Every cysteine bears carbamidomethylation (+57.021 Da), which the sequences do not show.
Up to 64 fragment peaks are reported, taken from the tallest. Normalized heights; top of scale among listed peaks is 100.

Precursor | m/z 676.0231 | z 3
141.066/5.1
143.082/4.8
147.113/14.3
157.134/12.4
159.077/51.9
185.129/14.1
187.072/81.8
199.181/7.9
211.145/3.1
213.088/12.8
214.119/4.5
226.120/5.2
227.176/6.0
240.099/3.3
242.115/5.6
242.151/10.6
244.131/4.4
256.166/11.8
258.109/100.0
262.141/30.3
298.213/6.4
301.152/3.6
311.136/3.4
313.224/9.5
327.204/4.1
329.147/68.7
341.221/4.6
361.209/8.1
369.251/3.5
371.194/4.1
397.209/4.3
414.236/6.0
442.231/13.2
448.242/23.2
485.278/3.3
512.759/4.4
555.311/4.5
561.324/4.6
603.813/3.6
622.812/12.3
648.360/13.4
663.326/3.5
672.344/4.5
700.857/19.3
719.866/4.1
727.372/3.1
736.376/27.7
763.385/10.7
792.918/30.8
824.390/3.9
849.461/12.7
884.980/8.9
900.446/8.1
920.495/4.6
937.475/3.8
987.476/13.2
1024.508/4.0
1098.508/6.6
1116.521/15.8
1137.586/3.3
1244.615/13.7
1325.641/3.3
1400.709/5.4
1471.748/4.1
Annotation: [(147.113, "y(1) +K"), (262.141, "y(2) +D"), (361.209, "y(3) +V"), (448.242, "y(4) +S"), (561.324, "y(5) +I"), (648.360, "y(6) +S"), (763.385, "y(7) +D"), (900.446, "y(8) +H"), (987.476, "y(9) +S"), (1116.521, "y(10) +E"), (1244.615, "y(11) +K"), (622.812, "y(11)^2"), (672.344, "y(12)^2 +V"), (1400.709, "y(13) +G"), (700.857, "y(13)^2"), (1471.748, "y(14) +A"), (736.376, "y(14)^2"), (792.918, "y(15)^2 +L"), (849.461, "y(16)^2 +I"), (884.980, "y(17)^2 +A"), (920.495, "y(18)^2 +A"), (187.072, "b(2) +DA"), (258.109, "b(3) +A"), (329.147, "b(4) +A"), (442.231, "b(5) +I"), (555.311, "b(6) +L"), (244.131, "y(2)-H2O"), (1098.508, "y(10)-H2O"), (727.372, "y(14)-H2O^2"), (240.099, "b(3)-H2O"), (311.136, "b(4)-H2O"), (159.077, "a(2)"), (301.152, "a(4)"), (414.236, "a(5)"), (143.082, "int AA"), (157.134, "int AI-CO"), (185.129, "int AI"), (199.181, "int IL-CO"), (214.119, "int AAA"), (227.176, "int IL"), (242.151, "int LAG"), (256.166, "int AAI"), (298.213, "int AIL"), (327.204, "int AAAI"), (341.221, "int LAGV"), (369.251, "int AAIL")]
Top hit: DAAAILAGVKESHDSISVDK 99%
Elemental formula: C86H144N24O32 | Monoisotopic mass: 2025.0378 Da | Explained intensity: 89% | Bonds covered: 18 of 19 | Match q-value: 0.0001 | Protein match: Small soluble cyt c (naxL, Q1Q7P4) | Location: 62-81 | Observed mass: 2025.047 Da | Order not fixed by the main ion series: D1-A2

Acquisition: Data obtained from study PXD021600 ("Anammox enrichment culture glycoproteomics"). The study's record names Candidatus Kuenenia stuttgartensis and Candidatus Brocadia sapporoensis. Sample details: material: enrichment culture biomass. The digest was prepared with trypsin. Which instrument and fragmentation? Q Exactive and HCD.